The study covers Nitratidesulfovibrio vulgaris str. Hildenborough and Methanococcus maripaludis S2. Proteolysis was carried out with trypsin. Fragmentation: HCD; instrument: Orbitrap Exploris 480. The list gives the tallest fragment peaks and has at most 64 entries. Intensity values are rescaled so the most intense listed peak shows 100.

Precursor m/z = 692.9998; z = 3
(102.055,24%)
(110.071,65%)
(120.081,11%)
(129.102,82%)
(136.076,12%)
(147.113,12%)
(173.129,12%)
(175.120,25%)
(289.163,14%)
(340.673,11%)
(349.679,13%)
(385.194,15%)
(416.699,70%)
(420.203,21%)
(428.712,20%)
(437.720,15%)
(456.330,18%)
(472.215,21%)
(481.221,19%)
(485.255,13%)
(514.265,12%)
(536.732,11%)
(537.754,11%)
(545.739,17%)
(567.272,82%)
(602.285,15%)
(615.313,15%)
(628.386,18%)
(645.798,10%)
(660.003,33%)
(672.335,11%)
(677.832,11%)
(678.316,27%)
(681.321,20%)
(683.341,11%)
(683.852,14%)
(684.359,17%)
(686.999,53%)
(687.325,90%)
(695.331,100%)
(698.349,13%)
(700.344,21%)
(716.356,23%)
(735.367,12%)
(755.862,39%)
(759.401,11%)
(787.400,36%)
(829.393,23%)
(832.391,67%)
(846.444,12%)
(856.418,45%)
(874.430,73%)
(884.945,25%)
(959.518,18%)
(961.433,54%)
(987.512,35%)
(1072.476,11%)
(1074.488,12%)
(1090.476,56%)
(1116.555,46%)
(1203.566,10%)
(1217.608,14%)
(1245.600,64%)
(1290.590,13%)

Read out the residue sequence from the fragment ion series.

At charge 3+, a precursor m/z of 692.9998 gives a neutral mass of 2075.978 Da.

Here is the y series, read from the C-terminus and starting from water plus a proton (19.018):
y1 175.120: +156.102 = R
y2 289.163: +114.043 = N
y3 420.203: +131.040 = M
y4 567.272: +147.069 = F
y5 695.331: +128.059 = Q
y6 832.391: +137.060 = H
y7 961.433: +129.042 = E
y8 1090.476: +129.043 = E
y9 1203.566: +113.090 = L/I
y10 1290.590: +87.024 = S
Gap between the last y ion and the whole peptide (MH+): 786.39 = a gap that this step does not resolve

From the N-terminus, the b series, with one proton (1.007) as its origin:
b? 514.265: +513.258 = a gap that this step does not resolve
b? 615.313: +101.048 = T
b? 716.356: +101.043 = T
b? 787.400: +71.044 = A
b? 874.430: +87.030 = S
b? 987.512: +113.082 = L/I
b? 1116.555: +129.043 = E
b? 1245.600: +129.045 = E

Partial sequence: <513.258>TTASLEEHQFMNR. Read L as L or I.

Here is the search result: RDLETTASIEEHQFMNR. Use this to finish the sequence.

Gap 513.258 -> RDLE (513.255)
Peptide mass: 2075.969 Da (calculated).

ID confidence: 0.99
Annotation:
175.120  y1
289.163  y2
420.203  y3
567.272  y4
695.331  y5
832.391  y6
416.699  y6^2+
961.433  y7
481.221  y7^2+
1090.476  y8
545.739  y8^2+
1203.566  y9
602.285  y9^2+
1290.590  y10
645.798  y10^2+
681.321  y11^2+
514.265  b4
615.313  b5
716.356  b6
787.400  b7
874.430  b8
437.720  b8^2+
987.512  b9
1116.555  b10
1245.600  b11
755.862  b13^2+
829.393  b14^2+
472.215  y7-H2O^2+
1072.476  y8-H2O
536.732  y8-H2O^2+
698.349  b6-H2O
349.679  b6-H2O^2+
385.194  b7-H2O^2+
856.418  b8-H2O
428.712  b8-H2O^2+
485.255  b9-H2O^2+
759.401  a7
959.518  a9
1217.608  a11
686.999  precursor-H2O^3+
687.325  precursor-NH3^3+
102.055  immonium E
110.071  immonium H
120.081  immonium F